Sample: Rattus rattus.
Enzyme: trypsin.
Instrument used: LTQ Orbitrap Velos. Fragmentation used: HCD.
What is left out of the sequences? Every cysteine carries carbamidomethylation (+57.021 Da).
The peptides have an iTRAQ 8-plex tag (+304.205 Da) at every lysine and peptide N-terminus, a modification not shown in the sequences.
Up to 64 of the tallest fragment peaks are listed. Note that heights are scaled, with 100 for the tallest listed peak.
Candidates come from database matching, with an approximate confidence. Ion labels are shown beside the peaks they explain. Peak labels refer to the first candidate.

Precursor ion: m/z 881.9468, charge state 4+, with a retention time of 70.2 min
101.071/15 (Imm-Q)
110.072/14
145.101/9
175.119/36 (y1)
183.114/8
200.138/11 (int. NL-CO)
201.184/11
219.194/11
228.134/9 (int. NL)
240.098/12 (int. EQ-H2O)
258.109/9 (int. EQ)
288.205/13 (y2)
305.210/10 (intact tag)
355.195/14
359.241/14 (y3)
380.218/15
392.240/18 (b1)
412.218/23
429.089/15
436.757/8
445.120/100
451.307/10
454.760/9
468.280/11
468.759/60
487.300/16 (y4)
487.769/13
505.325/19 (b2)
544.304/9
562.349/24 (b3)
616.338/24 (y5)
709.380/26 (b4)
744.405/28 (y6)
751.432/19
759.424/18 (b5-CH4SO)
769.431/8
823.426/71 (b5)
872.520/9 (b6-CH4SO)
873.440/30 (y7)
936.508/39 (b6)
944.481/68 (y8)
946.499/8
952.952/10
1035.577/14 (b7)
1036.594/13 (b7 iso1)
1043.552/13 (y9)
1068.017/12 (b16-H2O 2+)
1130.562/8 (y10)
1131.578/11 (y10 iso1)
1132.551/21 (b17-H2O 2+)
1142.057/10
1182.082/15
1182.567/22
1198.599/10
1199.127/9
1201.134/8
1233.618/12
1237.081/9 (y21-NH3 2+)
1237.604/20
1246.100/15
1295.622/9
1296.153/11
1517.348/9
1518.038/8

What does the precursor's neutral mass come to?
Evaluating 4 × (m/z − 1.00728) gives 3523.758 Da.

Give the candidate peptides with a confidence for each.
SLGM(ox)NLVQVETECRQSELSVAEQEQALR
How sure: secure